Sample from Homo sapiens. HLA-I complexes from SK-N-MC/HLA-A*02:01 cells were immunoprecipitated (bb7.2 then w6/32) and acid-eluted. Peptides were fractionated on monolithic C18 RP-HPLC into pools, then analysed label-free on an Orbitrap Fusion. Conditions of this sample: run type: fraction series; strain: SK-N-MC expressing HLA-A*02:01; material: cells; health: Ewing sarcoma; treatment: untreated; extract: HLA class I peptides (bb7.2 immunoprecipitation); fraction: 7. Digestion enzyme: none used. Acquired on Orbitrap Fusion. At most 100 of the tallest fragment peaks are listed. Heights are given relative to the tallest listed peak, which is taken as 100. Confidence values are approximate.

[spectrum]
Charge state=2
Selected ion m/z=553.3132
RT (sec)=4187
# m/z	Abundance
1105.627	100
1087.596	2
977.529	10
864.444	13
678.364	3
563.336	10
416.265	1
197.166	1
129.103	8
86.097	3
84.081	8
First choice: KLWDIRQF
Confidence: highly likely, 85%
Competing matches: KIWDLRQF - less likely, 15%
Modified residues: none
Formula: C53H80N14O12
Calculated monoisotopic mass: 1104.6080 Da
Mass error: +3.5 ppm
Bonds covered: 4 of 7
Observed mass: 1104.612 Da
Residues the ladder does not order: I5-F8
Identified fragments (first sequence): 84.081 is immonium K-17; 86.097 is immonium L/I; 563.336 is y(4); 678.364 is y(5); 864.444 is y(6); 977.529 is y(7)